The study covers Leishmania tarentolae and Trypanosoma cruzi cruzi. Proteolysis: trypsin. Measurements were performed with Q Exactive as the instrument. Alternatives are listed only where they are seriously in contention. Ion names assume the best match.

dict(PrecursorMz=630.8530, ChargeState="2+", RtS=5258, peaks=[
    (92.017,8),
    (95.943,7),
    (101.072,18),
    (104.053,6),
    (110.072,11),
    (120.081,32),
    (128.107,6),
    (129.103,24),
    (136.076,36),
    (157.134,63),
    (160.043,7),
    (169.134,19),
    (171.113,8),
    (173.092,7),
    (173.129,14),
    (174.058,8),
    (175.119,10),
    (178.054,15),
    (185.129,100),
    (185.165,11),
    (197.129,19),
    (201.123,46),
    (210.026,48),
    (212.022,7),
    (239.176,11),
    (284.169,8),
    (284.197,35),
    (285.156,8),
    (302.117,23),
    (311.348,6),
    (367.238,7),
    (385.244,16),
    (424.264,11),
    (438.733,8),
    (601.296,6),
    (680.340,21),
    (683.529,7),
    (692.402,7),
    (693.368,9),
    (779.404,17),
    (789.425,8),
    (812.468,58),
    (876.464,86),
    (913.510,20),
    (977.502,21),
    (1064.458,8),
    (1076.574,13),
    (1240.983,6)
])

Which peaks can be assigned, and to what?
104.053 (imm(M)), 157.134 (a2), 169.134 (int. PV-CO), 173.129 (int. VT-CO), 175.119 (y1), 185.129 (b2), 197.129 (int. PV), 201.123 (int. VT), 284.197 (b3), 367.238 (b4-H2O), 385.244 (b4), 438.733 (y8 2+), 680.340 (y6), 779.404 (y7), 812.468 (y8-CH4SO), 876.464 (y8), 913.510 (y9-CH4SO), 977.502 (y9), 1076.574 (y10)

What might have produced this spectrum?
ALVTPVSLM(ox)SAR [near certain]

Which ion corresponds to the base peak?
The signal at m/z 185.129 is annotated b2: the first 2 residues (AL), charge 1+.